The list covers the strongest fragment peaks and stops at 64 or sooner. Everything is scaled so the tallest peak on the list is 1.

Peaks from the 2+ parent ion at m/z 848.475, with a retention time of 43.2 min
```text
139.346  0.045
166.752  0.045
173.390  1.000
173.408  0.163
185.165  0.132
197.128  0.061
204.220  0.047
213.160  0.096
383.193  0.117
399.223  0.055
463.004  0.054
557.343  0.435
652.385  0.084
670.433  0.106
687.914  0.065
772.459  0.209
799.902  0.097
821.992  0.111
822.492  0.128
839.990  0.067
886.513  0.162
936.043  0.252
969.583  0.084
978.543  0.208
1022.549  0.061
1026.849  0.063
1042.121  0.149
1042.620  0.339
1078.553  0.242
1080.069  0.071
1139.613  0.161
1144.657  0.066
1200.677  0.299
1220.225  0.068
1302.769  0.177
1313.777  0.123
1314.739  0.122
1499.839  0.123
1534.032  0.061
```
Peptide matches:
* PVGEIGSSWLIPVVSR (0.90)
Modified residues: none; Calculated monoisotopic mass: 1694.9356 Da; Explained intensity: 26%; Bonds covered: 6 of 15; Peptide ends: one end was not made by the enzyme
Assignments: y5 557.343, y6 670.433, y8 969.583, y11 1200.677, y12 1313.777, y14 1499.839, b2 197.128, b4 383.193, b11 1139.613, int(VGEI) 399.223

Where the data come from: Material from Ferrimicrobium acidiphilum DSM 19497 was analysed. Sample details: run type: fraction series; strain: DSM 19497; material: cells; fraction: basic reverse phase fraction 04. The protease used was trypsin. Spectra were recorded on Orbitrap Fusion using HCD fragmentation.